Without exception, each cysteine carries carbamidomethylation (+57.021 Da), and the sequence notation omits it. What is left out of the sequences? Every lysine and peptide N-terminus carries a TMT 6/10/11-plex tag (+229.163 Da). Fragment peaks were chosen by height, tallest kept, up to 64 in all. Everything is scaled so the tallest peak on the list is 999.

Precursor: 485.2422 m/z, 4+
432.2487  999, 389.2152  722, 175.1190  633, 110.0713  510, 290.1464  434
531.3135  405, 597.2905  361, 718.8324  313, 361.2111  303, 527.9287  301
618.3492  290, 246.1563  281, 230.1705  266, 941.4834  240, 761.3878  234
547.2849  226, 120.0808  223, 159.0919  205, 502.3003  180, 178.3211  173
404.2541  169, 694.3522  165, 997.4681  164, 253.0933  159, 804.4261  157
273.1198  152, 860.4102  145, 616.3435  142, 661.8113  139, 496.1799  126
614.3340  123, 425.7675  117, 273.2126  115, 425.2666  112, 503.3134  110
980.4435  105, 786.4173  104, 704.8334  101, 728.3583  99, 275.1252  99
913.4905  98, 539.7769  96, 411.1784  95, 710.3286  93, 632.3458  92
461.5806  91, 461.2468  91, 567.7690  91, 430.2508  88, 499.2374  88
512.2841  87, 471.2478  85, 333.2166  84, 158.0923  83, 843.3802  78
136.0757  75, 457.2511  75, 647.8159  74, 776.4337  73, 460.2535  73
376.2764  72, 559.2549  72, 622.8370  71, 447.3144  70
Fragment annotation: imm(H) (110.0713), y1-NH3 (158.0923), imm(W) (159.0919), y1 (175.1190), intact tag (230.1705), internal HD (253.0933), y2-NH3 (273.1198), internal HH (275.1252), y2 (290.1464), a1 (333.2166), b1 (361.2111), y3 (389.2152), a2 (404.2541), internal SWH (411.1784), b2 (432.2487), b6(2+) (471.2478), internal HDEN (496.1799), y8(2+) (499.2374), y4 (502.3003), b3 (531.3135), b7(2+) (539.7769), y9-NH3(2+) (559.2549), y9(2+) (567.7690), b8(2+) (597.2905), y5 (616.3435), b4 (618.3492), b9(2+) (661.8113), b10(2+) (718.8324), y6-NH3 (728.3583), a5 (776.4337), b5-H2O (786.4173), b5 (804.4261), y7-NH3 (843.3802), y7 (860.4102), a6 (913.4905), b6 (941.4834), y8-NH3 (980.4435), y8 (997.4681)
Possible identities:
  MAVSWHHDENLVDR - near certain, 99%
Molecular formula: C81[13C]4H129N24[15N]O25S; Theoretical neutral mass: 1936.9417 Da; Error: -1.0 ppm; Backbone bonds with an ion: 13 of 13; Species: Homo sapiens; Order taken from the database: none

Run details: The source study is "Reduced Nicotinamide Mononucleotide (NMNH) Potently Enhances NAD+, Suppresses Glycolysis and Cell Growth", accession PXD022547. The biological material was derived from Homo sapiens. Recorded for this sample: material: cultured cells. Protease: trypsin. Acquisition details: instrument Orbitrap Fusion Lumos, fragmentation HCD.